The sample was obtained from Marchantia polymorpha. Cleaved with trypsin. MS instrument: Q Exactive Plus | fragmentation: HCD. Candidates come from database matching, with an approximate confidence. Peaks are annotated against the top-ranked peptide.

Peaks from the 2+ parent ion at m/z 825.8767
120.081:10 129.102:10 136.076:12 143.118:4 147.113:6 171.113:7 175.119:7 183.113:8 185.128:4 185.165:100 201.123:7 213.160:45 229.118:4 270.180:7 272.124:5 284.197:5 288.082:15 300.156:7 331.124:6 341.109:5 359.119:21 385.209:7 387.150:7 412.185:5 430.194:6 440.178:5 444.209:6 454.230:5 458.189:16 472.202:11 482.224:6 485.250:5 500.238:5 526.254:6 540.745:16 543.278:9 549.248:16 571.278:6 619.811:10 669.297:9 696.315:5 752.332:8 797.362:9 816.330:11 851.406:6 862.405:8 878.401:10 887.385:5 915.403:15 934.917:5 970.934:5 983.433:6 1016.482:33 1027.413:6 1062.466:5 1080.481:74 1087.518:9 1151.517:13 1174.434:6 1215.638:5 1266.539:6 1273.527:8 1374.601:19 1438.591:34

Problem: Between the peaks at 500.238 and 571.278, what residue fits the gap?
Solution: It works out to 71.040, which fits alanine (A) (residue mass 71.037).

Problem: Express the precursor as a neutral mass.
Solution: 1649.739 Da, which is the difference m/z − 1.00728 multiplied by 2.

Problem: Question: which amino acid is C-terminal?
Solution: Phenylalanine, F.

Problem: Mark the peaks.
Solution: y3+ = 412.185; y4+ = 549.248; y5+ = 696.315; y6+ = 797.362; y8+ = 983.433; y9+ = 1080.481; y9++ = 540.745; y10+ = 1151.517; y11+ = 1266.539; y13+ = 1438.591; b2+ = 213.160; b3+ = 270.180; b4+ = 385.209; b5+ = 500.238; b6+ = 571.278; y4-CH4SO+ = 485.250; y7-CH4SO+ = 862.405; y9-CH4SO+ = 1016.482; y9-H2O+ = 1062.466; y10-CH4SO+ = 1087.518; y13-CH4SO+ = 1374.601; b5-H2O+ = 482.224; a2+ = 185.165; a6+ = 543.278; internal VGD = 272.124; internal GDD = 288.082; internal GDDA = 359.119; internal VGDD = 387.150; internal PGETFH = 669.297; imm. F = 120.081

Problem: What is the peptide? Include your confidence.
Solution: IVGDDAPGETFHM(+15.99)VF
Chance of being right: 95%

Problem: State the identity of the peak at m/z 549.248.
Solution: m/z 549.248 represents y4+, namely the last 4 residues (HMVF), charge 1+.

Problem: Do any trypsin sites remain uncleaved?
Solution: No, none.

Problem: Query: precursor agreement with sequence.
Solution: m/z calculated: 825.8771. Resulting error: -0.4 ppm.

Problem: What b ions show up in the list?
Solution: b2, b3, b4, b5 and b6.